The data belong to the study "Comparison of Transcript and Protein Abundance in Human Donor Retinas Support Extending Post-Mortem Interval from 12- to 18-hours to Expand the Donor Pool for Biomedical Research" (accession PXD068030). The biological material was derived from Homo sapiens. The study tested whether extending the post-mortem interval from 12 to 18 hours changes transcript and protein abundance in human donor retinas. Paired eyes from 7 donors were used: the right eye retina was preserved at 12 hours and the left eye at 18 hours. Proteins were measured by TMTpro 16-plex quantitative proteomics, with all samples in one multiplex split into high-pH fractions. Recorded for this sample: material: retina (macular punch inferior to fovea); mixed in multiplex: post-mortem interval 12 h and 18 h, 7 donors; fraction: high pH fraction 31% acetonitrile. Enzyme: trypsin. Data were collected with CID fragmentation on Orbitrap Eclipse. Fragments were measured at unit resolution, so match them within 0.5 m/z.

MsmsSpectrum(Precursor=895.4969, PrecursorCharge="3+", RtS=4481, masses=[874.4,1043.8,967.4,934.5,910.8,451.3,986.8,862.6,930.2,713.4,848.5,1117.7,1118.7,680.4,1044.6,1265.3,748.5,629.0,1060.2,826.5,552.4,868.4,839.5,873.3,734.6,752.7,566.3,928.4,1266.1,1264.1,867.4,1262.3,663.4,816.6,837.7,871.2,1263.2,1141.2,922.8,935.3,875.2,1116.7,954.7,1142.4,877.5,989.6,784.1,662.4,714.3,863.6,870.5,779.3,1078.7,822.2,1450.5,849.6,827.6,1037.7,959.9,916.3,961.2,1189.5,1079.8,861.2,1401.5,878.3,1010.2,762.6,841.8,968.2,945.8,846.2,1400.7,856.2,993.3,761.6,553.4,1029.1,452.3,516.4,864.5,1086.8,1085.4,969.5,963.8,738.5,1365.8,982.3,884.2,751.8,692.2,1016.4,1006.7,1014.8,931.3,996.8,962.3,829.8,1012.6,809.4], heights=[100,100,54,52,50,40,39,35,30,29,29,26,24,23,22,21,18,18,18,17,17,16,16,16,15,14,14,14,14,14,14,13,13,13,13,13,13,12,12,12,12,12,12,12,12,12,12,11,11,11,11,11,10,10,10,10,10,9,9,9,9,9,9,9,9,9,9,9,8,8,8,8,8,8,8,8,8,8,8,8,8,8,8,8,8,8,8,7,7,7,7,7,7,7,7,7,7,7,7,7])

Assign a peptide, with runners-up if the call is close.
- [TMTpro]-K[TMTpro]M[Oxidation]GAPESGLAEYLFDK[TMTpro] (99%)

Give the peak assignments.
451.3 y1 +K[TMTpro], 566.3 y2 +D, 713.4 y3 +F, 826.5 y4 +L, 989.6 y5 +Y, 1189.5 y7 +AE, 680.4 y9(2+) +GL, 1012.6 b4, 663.4 b7(2+) +PES, 692.2 b8(2+) +G, 748.5 b9(2+) +L, 784.1 b10(2+) +A, 848.5 b11(2+) +E, 930.2 b12(2+) +Y, 986.8 b13(2+) +L, 1060.2 b14(2+) +F, 1117.7 b15(2+) +D, 809.4 y4-NH3, 1365.8 b8-NH3, 452.3 y1 M+1, 714.3 y3 M+1, 827.6 y4 M+1

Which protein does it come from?
Ferritin heavy chain (FTH1, P02794), residues 158 to 173.

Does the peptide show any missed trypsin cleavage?
Total missed: 1 (after K1).

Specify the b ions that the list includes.
b4, b7, b8, b9, b10, b11, b12, b13, b14 and b15.